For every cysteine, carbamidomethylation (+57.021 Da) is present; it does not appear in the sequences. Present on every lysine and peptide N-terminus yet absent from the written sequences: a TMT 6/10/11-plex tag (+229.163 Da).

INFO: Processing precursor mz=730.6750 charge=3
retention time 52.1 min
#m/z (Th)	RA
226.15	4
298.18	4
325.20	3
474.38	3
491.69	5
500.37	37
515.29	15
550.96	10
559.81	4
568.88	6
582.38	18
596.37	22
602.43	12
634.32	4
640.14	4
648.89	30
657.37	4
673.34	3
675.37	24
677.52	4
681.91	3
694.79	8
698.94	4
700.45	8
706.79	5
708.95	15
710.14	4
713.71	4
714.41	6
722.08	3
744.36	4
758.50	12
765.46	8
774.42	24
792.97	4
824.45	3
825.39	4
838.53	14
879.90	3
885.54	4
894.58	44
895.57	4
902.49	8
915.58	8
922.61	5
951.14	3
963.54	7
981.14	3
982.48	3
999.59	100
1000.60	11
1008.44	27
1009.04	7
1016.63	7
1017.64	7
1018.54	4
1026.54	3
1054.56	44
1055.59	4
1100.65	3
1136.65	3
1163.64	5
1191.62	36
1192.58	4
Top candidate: MLQYECHPQVCPAGDR [near certain]
Mods: only the fixed ones
Chemical formula: C89[13C]4H145N26[15N]O28S3
Precursor mass error: +0.6 ppm
Bonds covered: 14 of 15
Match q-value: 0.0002
Protein match: Histone-lysine N-methyltransferase NSD3 (NSD3, Q9BZ95)
Position in protein: 1118-1133
Organism: Homo sapiens
Fragment annotation:
474.38 b2
500.37 y9^2+
515.29 y5
568.88 y10^2+
596.37 b7^2+
602.43 b3
648.89 y11^2+
657.37 y6-18
675.37 y6
708.95 b9^2+
758.50 b10^2+
765.46 b4
774.42 y7
838.53 b11^2+
894.58 b5
895.57 b5 13C
902.49 y8
915.58 y15^2+
922.61 b13^2+
951.14 b14^2+
982.48 y9-17
999.59 y9
1000.60 y9 13C
1008.44 b15^2+
1026.54 a6
1054.56 b6
1055.59 b6 13C
1136.65 y10
1163.64 a7
1191.62 b7
1192.58 b7 13C

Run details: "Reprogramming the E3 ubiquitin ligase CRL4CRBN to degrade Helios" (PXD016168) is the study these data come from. The sample was sourced from Homo sapiens. Enzymatic digestion was performed using trypsin. Mass spectrometer Orbitrap Fusion Lumos, fragmentation CID. Fragments were measured at unit resolution, so match them within 0.5 m/z.